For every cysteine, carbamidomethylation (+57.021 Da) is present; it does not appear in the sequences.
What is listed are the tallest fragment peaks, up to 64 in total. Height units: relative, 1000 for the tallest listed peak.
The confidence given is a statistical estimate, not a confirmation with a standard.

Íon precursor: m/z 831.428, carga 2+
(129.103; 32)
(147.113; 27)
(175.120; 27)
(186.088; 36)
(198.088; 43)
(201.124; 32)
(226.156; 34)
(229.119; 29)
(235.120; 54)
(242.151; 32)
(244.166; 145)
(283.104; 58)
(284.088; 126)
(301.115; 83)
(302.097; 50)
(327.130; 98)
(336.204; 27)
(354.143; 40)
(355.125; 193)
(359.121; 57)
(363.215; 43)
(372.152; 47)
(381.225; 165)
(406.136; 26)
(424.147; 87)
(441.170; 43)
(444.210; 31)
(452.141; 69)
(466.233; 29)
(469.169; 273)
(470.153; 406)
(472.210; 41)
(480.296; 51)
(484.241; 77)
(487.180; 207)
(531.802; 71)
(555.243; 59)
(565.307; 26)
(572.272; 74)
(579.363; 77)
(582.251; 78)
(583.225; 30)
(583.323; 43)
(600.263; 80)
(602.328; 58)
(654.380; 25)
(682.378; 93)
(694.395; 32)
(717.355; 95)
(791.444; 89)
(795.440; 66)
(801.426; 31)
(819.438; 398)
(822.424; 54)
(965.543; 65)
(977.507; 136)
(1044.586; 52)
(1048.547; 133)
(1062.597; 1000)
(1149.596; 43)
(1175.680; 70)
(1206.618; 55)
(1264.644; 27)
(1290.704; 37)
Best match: QGDADIPGLTDVVHPK
Match confidence: 99%
Formula: C72H116N20O25 | Backbone bonds with an ion: 13 of 15 | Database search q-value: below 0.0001 | Protein: 40S ribosomal protein S6 (FUG_LOCUS541992, A0A4U9F5B6) | Location: 116-131 | Protein's organism: Gibberella zeae | Residues the ladder does not order: Q1-G2, G8-L9
Annotated peaks: 129.10 y1-H2O, 147.11 y1, 186.09 b2, 201.12 int DI-CO, 226.16 y2-H2O, 229.12 int DI, 235.12 int HP, 244.17 y2, 283.10 b3-H2O, 284.09 b3-NH3, 301.12 b3, 302.10 int DAD, 336.20 int VVH, 354.14 b4-H2O, 355.13 b4-NH3, 359.12 int GDAD, 363.22 y3-H2O, 372.15 b4, 381.23 y3, 469.17 b5-H2O, 470.15 b5-NH3, 480.30 y4, 484.24 int PGLTD, 487.18 b5, 531.80 y10^2, 572.27 a6, 579.36 y5, 582.25 b6-H2O, 600.26 b6, 694.40 y6, 795.44 y7, 822.42 parent-H2O^2, 965.54 y9, 1044.59 y10-H2O, 1062.60 y10, 1175.68 y11, 1290.70 y12

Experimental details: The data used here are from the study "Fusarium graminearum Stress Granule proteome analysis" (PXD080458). The specimen is from Fusarium graminearum. The study characterises heat shock-induced stress granule-like structures in the wheat pathogen Fusarium graminearum, using purification followed by RNA-seq and proteomics. Proteins in the stress granule-enriched fraction were compared with whole-cell lysate under heat shock to find putative stress granule components, such as the mRNA export factor FgYra1. Recorded for this sample: extract: stress granule-enriched fraction. Proteolytic enzyme: trypsin. Spectra were acquired on Q Exactive.